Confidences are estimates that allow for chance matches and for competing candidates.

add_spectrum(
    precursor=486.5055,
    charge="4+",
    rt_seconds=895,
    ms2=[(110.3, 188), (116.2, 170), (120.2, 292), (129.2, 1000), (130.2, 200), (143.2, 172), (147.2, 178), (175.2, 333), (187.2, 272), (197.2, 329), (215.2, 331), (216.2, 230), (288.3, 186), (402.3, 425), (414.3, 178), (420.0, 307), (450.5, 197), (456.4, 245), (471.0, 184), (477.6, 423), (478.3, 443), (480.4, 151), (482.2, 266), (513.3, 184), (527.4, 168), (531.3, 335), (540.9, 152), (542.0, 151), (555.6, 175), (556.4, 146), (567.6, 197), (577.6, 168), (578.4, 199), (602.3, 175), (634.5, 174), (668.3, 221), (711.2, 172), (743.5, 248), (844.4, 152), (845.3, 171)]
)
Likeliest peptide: ELSKLDFHKDQAENLR
Match probability: 99%
Mods: none
Formula: C84H135N25O28
Calculated monoisotopic mass: 1941.9908 Da
Error: +1.1 ppm
Explained intensity: 36%
Source protein: Replication factor C subunit 3 (RfC38, Q7KLW6)
Protein positions: 51-66
Precursor neutral mass: 1941.993 Da
Residues the ladder does not order: E1-K4, L5-D6, F7-K9, D10-Q11
Labelled peaks:
110.3: imm(H)
120.2: imm(F)
175.2: y1
215.2: a2
288.3: y2
402.3: y3
420.0: y10^3
482.2: parent-H2O^4
513.3: y4-H2O
531.3: y4
540.9: b9-H2O^2
602.3: y5
743.5: y12^2
845.3: y7

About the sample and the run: The study covers Drosophila melanogaster and Homo sapiens. Recorded for this sample: strain: S2. The proteins underwent trypsin digestion. Instrument: Orbitrap Fusion. MS2 resolution: low (0.5 m/z tolerance).